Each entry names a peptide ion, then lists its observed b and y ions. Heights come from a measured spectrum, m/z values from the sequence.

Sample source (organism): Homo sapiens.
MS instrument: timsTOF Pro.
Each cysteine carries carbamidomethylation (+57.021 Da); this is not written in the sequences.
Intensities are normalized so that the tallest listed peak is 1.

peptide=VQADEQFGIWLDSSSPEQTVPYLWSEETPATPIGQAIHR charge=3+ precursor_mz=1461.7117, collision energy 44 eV
414.198/0.67 <b4>
425.262/0.58 <y3>
543.241/0.30 <b5>
624.358/0.57 <y5>
631.354/1.00 <y12++>
803.913/0.88 <y15++>
891.516/0.54 <y8>
953.495/0.54 <y17++>
988.473/0.46 <b9>
1083.553/0.77 <y19++>
1605.291/0.39 <y29++>

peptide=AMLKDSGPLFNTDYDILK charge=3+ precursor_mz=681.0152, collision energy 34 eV
400.702/0.95 <b8++>
444.264/0.98 <b4>
457.244/0.46 <b9++>
651.371/0.37 <y5>
703.344/0.94 <b7>
867.446/0.64 <y7>
913.481/0.44 <b9>
919.980/1.00 <y16++>
1128.557/0.44 <y9>

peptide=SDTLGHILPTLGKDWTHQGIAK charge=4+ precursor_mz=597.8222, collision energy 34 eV
218.150/1.00 <y2>
331.234/0.85 <y3>
470.754/0.67 <y8++>
474.219/0.62 <b5>
516.314/0.45 <y5>
611.278/0.99 <b6>
620.825/0.49 <y11++>
653.373/0.57 <y6>
724.362/0.65 <b7>
724.891/0.47 <b14++>
754.421/0.47 <y7>
776.418/0.11 <y14++>
832.960/0.79 <y15++>
837.446/0.47 <b8>
1055.527/0.53 <y9>
1240.643/0.44 <y11>

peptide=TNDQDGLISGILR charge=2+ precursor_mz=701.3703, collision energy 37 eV
331.125/0.30 <b3>
401.287/0.35 <y3>
458.309/0.52 <y4>
459.183/0.28 <b4>
545.341/1.00 <y5>
574.210/0.13 <b5>
658.425/0.60 <y6>
744.316/0.31 <b7>
771.509/0.27 <y7>
828.530/0.56 <y8>
943.557/0.38 <y9>
944.432/0.30 <b9>
1071.616/0.21 <y10>
1186.643/0.21 <y11>

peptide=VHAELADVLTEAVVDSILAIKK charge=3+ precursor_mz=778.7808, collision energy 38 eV
237.135/0.66 <b2>
308.172/0.64 <b3>
368.685/0.54 <b7++>
388.292/0.35 <y3>
437.214/0.33 <b4>
459.329/0.30 <y4>
493.816/0.40 <y9++>
525.285/0.72 <b10++>
550.298/0.43 <b5>
572.413/0.59 <y5>
589.806/0.61 <b11++>
621.336/0.21 <b6>
625.325/0.76 <b12++>
643.390/0.61 <y12++>
674.859/0.06 <b13++>
685.497/0.26 <y6>
693.914/0.72 <y13++>
724.393/0.14 <b14++>
736.362/0.51 <b7>
750.456/0.43 <y14++>
772.529/0.41 <y7>
835.431/1.00 <b8>
887.556/0.52 <y8>
948.515/0.34 <b9>
949.564/0.39 <y18++>
986.624/0.54 <y9>
1014.085/0.54 <y19++>
1049.563/0.30 <b10>
1049.604/0.42 <y20++>
1085.693/0.29 <y10>
1156.730/0.38 <y11>
1178.605/0.18 <b11>
1249.642/0.25 <b12>
1285.773/0.28 <y12>
1348.711/0.43 <b13>
1447.779/0.42 <b14>

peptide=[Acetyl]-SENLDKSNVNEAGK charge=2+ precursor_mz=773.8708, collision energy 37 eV
518.257/1.00 <y5>
601.246/0.61 <b5>
617.325/0.11 <y6>
731.368/0.65 <y7>
816.373/0.65 <b7>
818.400/0.10 <y8>
946.495/0.31 <y9>
1029.485/0.71 <b9>
1061.522/0.37 <y10>
1272.570/0.27 <b11>

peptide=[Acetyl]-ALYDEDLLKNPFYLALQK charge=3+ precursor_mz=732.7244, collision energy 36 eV
275.171/0.52 <y2>
388.255/0.68 <y3>
459.293/1.00 <y4>
490.284/0.47 <y8++>
572.377/0.47 <y5>
609.306/0.69 <b10++>
611.353/0.45 <y10++>
667.895/0.16 <y11++>
724.437/0.52 <y12++>
735.440/0.49 <y6>
749.299/0.62 <b6>
781.951/0.43 <y13++>
846.472/0.34 <y14++>
862.383/0.30 <b7>
882.508/0.20 <y7>
903.985/0.85 <y15++>
975.467/0.21 <b8>
979.561/0.35 <y8>
985.517/0.47 <y16++>
1042.059/0.34 <y17++>
1093.604/0.24 <y9>
1217.605/0.73 <b10>
1221.699/0.49 <y10>
1334.783/0.40 <y11>

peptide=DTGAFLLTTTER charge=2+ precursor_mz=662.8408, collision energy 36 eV
274.103/0.18 <b3>
345.140/0.47 <b4>
405.209/0.46 <y3>
492.209/0.27 <b5>
506.257/0.58 <y4>
605.293/0.23 <b6>
607.305/1.00 <y5>
720.389/0.54 <y6>
833.473/0.42 <y7>
980.541/0.86 <y8>
1051.578/0.43 <y9>
1108.600/0.28 <y10>

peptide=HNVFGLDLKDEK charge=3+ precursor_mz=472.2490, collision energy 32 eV
252.109/0.64 <b2>
276.155/0.60 <y2>
351.178/0.67 <b3>
391.182/0.20 <y3>
519.277/0.61 <y4>
555.267/1.00 <b5>
632.361/0.61 <y5>
634.817/0.37 <b11++>
747.388/0.34 <y6>
783.378/0.77 <b7>

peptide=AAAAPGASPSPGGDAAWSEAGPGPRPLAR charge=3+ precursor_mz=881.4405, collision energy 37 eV
382.208/0.70 <b5>
510.267/1.00 <b7>
597.299/0.47 <b8>
974.985/0.74 <y20++>
1023.511/0.90 <y21++>
1067.027/0.91 <y22++>
1131.057/0.93 <y24++>
1179.583/0.57 <y25++>

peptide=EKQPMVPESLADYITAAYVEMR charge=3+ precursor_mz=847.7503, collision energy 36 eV
386.203/0.41 <b3>
534.270/0.21 <y4>
570.292/0.89 <b10++>
605.810/0.46 <b11++>
614.297/0.25 <b5>
697.334/1.00 <y5>
713.365/0.41 <b6>
744.856/0.13 <b13++>
768.371/0.37 <y6>
801.398/0.48 <b14++>
801.895/0.34 <y14++>
839.408/0.31 <y7>
851.921/0.40 <b15++>
887.440/0.48 <b16++>
914.943/0.54 <y16++>
922.959/0.59 <b17++>
940.456/0.97 <y8>
964.477/0.30 <y17++>
1004.490/0.20 <b18++>
1053.540/0.13 <y9>
1078.524/0.26 <y19++>
1139.577/0.29 <b10>
1210.614/0.15 <b11>
1216.603/0.21 <y10>
1325.641/0.19 <b12>
1331.630/0.40 <y11>
1402.667/0.43 <y12>
1488.704/0.23 <b13>

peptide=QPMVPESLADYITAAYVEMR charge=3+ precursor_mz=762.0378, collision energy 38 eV
357.159/0.56 <b3>
435.202/0.45 <y3>
456.228/0.93 <b4>
470.731/0.40 <y8++>
534.270/0.73 <y4>
682.323/0.45 <b6>
697.334/0.54 <y5>
758.379/0.45 <y13++>
768.371/0.68 <y6>
769.355/0.86 <b7>
839.408/0.65 <y7>
866.417/0.35 <y15++>
882.439/0.64 <b8>
940.456/1.00 <y8>
1053.540/0.61 <y9>
1068.503/0.54 <b10>
1216.603/0.51 <y10>
1231.566/0.16 <b11>
1331.630/0.35 <y11>

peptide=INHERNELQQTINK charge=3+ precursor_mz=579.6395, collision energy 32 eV
261.156/0.10 <y2>
447.215/0.53 <b7++>
503.757/0.99 <b8++>
603.346/0.48 <y5>
682.339/0.48 <b11++>
686.863/1.00 <y11++>
731.405/0.61 <y6>
738.881/0.90 <b12++>
755.392/0.63 <y12++>
844.489/0.39 <y7>
893.422/0.68 <b7>